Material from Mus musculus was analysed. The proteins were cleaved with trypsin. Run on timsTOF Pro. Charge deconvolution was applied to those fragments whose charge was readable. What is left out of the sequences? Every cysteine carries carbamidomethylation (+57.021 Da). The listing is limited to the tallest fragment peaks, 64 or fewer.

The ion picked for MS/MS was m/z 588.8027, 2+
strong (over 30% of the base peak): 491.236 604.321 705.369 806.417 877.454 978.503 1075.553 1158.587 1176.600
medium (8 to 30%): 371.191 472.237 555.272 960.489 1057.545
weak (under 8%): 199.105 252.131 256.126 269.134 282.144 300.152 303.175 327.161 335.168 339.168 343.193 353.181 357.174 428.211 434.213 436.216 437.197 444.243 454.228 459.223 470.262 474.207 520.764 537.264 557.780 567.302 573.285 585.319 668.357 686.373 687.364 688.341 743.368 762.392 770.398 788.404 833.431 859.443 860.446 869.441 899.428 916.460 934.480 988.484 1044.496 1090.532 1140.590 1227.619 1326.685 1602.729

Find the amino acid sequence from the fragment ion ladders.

Charge 2+ and m/z 588.8027 put the neutral mass of the precursor at 1175.591 Da.

y ions, from the C-terminus, starting at water plus a proton (19.018):
y2 303.175: +284.157 = a gap (could be Q + R, in either order)
y3 434.213: +131.038 = M
y4 491.236: +57.023 = G
y5 604.321: +113.085 = L/I
y6 705.369: +101.048 = T
y7 806.417: +101.048 = T
y8 877.454: +71.037 = A
y9 978.503: +101.049 = T
y10 1075.553: +97.050 = P
What remains between the final y ion and the whole peptide (MH+)? 101.05 = T

b series from the N-terminal end, starting value H+ (1.007):
b2 199.105: +198.098 = a gap (could be P + T, in either order)
b3 300.152: +101.047 = T
b4 371.191: +71.039 = A
b5 472.237: +101.046 = T
b6 573.285: +101.048 = T
b7 686.373: +113.088 = L/I

What the steps support is TPTATTLGM<gap 284.157>; they leave the rest open. Any L could be I.

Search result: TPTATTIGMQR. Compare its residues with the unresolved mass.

284.157 = QR (calculated 284.160)
Its calculated mass is 1175.597 Da, and the precursor gives 1175.591.

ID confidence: firm, 99%
Fragment assignments:
m/z 199.105: b2
m/z 282.144: b3-18
m/z 300.152: b3
m/z 303.175: y2
m/z 343.193: a4
m/z 353.181: b4-18
m/z 371.191: b4
m/z 434.213: y3
m/z 444.243: a5
m/z 454.228: b5-18
m/z 472.237: b5
m/z 474.207: y4-17
m/z 491.236: y4
m/z 555.272: b6-18
m/z 573.285: b6
m/z 585.319: int. PTATTI
m/z 604.321: y5
m/z 668.357: b7-18
m/z 686.373: b7
m/z 687.364: y6-18
m/z 688.341: y6-17
m/z 705.369: y6
m/z 788.404: y7-18
m/z 806.417: y7
m/z 859.443: y8-18
m/z 877.454: y8
m/z 960.489: y9-18
m/z 978.503: y9
m/z 1057.545: y10-18
m/z 1075.553: y10
m/z 1176.600: p